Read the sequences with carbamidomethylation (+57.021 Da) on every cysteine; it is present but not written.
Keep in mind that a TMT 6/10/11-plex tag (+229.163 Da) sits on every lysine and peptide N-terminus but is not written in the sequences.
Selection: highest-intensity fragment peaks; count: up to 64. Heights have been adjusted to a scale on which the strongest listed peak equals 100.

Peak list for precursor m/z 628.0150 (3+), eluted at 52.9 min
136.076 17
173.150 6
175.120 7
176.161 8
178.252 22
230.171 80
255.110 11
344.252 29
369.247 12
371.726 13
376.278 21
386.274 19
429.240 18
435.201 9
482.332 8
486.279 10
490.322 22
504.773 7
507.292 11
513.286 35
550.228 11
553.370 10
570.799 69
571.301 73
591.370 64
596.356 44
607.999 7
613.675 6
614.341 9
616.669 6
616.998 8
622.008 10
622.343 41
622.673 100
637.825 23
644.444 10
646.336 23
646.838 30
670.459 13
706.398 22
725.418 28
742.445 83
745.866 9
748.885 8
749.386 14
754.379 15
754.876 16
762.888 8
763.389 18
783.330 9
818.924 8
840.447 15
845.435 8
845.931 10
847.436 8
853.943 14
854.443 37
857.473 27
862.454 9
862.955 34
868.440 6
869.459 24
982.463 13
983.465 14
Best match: RLAGDDRYDTNK
Match probability: 99%
Modified residues: only the fixed ones; Formula: C74[13C]8H134N22[15N]2O26; Calculated monoisotopic mass: 1881.0110 Da; Precursor error: +6.4 ppm; Intensity explained: 61%; Cleavages seen: 8 of 11; Species: Desulfitobacterium hafniense; Observed mass: 1881.023 Da
What each peak is:
376.278  y1
490.322  y2
591.370  y3
706.398  y4
869.459  y5
513.286  y6²⁺
570.799  y7²⁺
748.885  y11²⁺
386.274  b1
742.445  b5
371.726  b5²⁺
857.473  b6
429.240  b6²⁺
507.292  b7²⁺
646.336  b9²⁺
504.773  y6-NH3²⁺
482.332  b2-NH3
553.370  b3-NH3
725.418  b5-NH3
840.447  b6-NH3
637.825  b9-NH3²⁺
622.008  precursor-H2O³⁺
622.343  precursor-NH3³⁺
435.201  int(DRY)
550.228  int(DDRY)
136.076  immonium Y
230.171  cleaved tag
571.301  y7²⁺ M+1
646.838  b9²⁺ M+1
749.386  y11²⁺ M+1

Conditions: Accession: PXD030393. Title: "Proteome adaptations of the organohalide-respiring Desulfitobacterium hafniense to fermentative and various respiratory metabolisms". Sample origin: Desulfitobacterium hafniense DCB-2. Experimental condition: strain: DCB-2; material: cells; extract: OFF-Gel peptide fraction; fraction: 07. Peptides were produced with trypsin as the protease. Instrument: Orbitrap Fusion Lumos, HCD.